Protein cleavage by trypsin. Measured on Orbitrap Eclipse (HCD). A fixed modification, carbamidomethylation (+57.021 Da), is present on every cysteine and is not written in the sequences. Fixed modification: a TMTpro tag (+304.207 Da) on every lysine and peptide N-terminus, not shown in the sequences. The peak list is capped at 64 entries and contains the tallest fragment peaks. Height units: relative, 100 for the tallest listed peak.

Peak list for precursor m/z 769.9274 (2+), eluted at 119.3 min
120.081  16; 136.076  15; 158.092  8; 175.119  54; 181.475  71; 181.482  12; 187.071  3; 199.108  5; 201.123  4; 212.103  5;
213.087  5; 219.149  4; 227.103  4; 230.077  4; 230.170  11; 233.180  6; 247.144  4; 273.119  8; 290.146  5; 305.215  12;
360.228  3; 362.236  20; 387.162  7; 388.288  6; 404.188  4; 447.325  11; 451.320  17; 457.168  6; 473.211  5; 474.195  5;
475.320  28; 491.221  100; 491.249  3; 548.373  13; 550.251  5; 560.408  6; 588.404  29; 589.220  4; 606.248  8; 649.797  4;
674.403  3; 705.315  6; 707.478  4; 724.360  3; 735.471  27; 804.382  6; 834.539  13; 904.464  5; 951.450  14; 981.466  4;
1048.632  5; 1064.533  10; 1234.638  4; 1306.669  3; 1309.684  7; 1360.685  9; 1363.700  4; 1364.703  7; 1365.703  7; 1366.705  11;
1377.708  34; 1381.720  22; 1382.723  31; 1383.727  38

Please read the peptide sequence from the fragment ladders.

Charge 2+ and m/z 769.9274 put the neutral mass of the precursor at 1537.840 Da.

y fragments, read from the C-terminus, starting with one water and one proton (19.018):
y1 175.119: +156.101 = R
y2 290.146: +115.027 = D
y3 404.188: +114.042 = N
y4 491.221: +87.033 = S
y5 606.248: +115.027 = D
y6 705.315: +99.067 = V
y7 804.382: +99.067 = V
y8 951.450: +147.068 = F
y9 1064.533: +113.083 = L/I
Step from the final y ion to the whole peptide (MH+): 474.31 = a gap that fits A + V, or G + L/I, after taking off the terminal +304.21 (order open)

b-ion ladder, read starting at the N-terminus, from a single proton (1.007):
b1 362.236: +361.229 = G with the terminal +304.21
b2 475.320: +113.084 = L/I
b3 588.404: +113.084 = L/I
b4 735.471: +147.067 = F
b5 834.539: +99.068 = V
b7 1048.632: +214.093 = a gap that fits D + V (order open)

The peptide matched here is GLIFVVDSNDR; its mass is calculated as 1537.842 Da. Note that the steps do not separate L from I.

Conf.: very strong
Ion assignments:
  120.081 Imm-F
  158.092 y1-NH3
  175.119 y1
  219.149 int FV-CO
  230.077 int ND
  247.144 int FV
  273.119 y2-NH3
  290.146 y2
  305.215 whole tag
  360.228 int IFV
  362.236 b1
  387.162 y3-NH3
  404.188 y3
  447.325 a2
  473.211 y4-H2O
  474.195 y4-NH3
  475.320 b2
  491.221 y4
  560.408 a3
  588.404 b3
  589.220 y5-NH3
  606.248 y5
  705.315 y6
  707.478 a4
  735.471 b4
  804.382 y7
  834.539 b5
  951.450 y8
  1048.632 b7
  1064.533 y9